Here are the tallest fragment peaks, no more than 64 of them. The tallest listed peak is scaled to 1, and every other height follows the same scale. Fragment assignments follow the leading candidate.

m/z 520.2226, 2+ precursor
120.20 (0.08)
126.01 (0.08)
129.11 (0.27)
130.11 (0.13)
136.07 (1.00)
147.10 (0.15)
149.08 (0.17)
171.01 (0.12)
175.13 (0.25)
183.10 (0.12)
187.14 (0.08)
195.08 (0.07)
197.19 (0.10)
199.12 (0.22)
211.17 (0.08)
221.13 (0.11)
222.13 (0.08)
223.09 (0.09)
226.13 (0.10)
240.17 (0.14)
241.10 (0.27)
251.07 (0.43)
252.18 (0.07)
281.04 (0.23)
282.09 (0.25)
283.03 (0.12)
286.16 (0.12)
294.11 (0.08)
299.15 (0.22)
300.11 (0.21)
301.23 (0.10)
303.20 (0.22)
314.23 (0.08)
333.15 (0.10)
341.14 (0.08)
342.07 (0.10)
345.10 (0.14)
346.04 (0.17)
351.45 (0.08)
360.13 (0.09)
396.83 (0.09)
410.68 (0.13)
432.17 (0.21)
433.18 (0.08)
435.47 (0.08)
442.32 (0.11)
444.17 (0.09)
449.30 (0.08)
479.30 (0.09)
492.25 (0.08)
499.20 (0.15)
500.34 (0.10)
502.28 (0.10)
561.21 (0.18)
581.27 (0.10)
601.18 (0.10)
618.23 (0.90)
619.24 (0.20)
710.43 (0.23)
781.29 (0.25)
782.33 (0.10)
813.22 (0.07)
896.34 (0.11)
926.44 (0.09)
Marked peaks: 136.07 imm Y, 618.23 y5, 241.10 b2-H2O, 175.13 y1, 781.29 y6, 281.04 y4++, 303.20 y2, 432.17 y3, 619.24 y5 iso1, 561.21 y4, 286.16 y2-NH3, 896.34 y7, 601.18 y5-NH3, 782.33 y6 iso1, 433.18 y3 iso1
Sequence: (ac)-TDYGEEQR, 99%
Mods: acetylation on the N-terminus
Formula: C42H62N12O19
Theoretical neutral mass: 1038.4254 Da
Matched intensity: 41%
Neutral mass: 1038.431 Da

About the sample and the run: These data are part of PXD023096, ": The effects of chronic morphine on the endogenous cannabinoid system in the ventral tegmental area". Sample from Rattus norvegicus. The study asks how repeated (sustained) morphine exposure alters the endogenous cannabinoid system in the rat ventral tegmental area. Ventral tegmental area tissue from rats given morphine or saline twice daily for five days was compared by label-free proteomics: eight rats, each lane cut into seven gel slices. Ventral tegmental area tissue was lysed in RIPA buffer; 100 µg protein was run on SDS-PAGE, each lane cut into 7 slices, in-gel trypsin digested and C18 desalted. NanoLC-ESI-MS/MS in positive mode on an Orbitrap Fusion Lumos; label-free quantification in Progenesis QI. Conditions of this sample: strain: Sprague Dawley; material: ventral tegmental area tissue; extract: RIPA lysate, SDS-PAGE in-gel trypsin digest. Measurements were performed with Orbitrap Fusion Lumos as the instrument. Fragment tolerance: 0.5 m/z.